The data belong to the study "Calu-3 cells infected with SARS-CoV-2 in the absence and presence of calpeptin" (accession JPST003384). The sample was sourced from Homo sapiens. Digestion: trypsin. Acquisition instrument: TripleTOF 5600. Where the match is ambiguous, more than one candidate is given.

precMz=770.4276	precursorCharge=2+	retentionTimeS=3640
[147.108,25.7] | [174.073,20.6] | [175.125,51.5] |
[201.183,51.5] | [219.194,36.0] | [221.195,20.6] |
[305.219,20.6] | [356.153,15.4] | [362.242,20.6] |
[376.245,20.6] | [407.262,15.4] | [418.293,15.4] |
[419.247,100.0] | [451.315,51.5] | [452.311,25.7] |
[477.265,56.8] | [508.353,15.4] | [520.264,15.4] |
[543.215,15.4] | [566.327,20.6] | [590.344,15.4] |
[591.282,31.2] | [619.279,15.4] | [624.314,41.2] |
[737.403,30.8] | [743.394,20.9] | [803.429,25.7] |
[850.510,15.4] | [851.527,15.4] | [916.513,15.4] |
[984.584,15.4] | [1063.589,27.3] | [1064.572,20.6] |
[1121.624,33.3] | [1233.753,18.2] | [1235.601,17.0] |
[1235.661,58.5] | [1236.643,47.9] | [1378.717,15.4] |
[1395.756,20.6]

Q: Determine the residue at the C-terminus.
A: That is arginine (R).

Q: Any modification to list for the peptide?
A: Yes, the peptide bears an iTRAQ 8-plex tag on the N-terminus.

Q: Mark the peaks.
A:
* 419.247 = y3
* 591.282 = y5
* 803.429 = y7
* 916.513 = y8
* 1063.589 = y9
* 477.265 = b2
* 624.314 = b3
* 737.403 = b4
* 850.510 = b5
* 1121.624 = b8

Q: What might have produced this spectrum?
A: (itraq8)-GDFILVGDLMR
Estimated confidence: secure

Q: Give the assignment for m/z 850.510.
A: The signal at m/z 850.510 is annotated b5: the first 5 residues (GDFIL), charge 1+.

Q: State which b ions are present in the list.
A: b2, b3, b4, b5 and b8.

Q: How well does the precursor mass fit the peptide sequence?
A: Using the theoretical m/z of 770.4290, one obtains an error of -1.8 ppm.